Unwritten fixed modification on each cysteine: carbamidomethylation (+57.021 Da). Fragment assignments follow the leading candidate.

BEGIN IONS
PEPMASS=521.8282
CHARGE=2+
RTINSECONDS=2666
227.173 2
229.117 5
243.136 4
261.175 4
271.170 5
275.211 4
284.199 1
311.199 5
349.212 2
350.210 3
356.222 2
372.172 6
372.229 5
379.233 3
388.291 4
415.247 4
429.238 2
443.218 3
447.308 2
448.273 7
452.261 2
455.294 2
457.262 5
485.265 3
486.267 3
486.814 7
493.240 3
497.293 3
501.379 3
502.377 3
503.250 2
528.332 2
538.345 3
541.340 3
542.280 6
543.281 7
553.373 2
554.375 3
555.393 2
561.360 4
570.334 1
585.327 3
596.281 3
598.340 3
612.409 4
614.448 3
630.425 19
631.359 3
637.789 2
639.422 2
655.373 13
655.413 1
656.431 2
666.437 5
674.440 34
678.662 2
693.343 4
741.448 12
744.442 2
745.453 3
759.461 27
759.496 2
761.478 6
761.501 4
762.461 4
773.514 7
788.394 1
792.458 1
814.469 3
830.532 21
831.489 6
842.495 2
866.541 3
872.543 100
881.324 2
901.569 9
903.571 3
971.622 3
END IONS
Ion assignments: 275.211 y2, 388.291 y3, 501.379 y4, 630.425 y5, 759.461 y6, 872.543 y7, 971.622 y8, 284.199 b3, 542.280 b5, 655.373 b6, 612.409 y5-H2O, 741.448 y6-H2O, 243.136 LE internal, 356.222 EII internal, 485.265 LEEI internal
Leading candidate: AVLEEIIKK - firm, 99%
Bond coverage: 7 of 8
Observed mass: 1041.642 Da
Order not fixed by the main ion series: none

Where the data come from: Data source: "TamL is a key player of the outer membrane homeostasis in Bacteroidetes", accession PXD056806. The sample was obtained from Flavobacterium johnsoniae. Conditions of this sample: medium: CYE medium. Protein cleavage by trypsin. Mass spectrometer used: timsTOF Pro.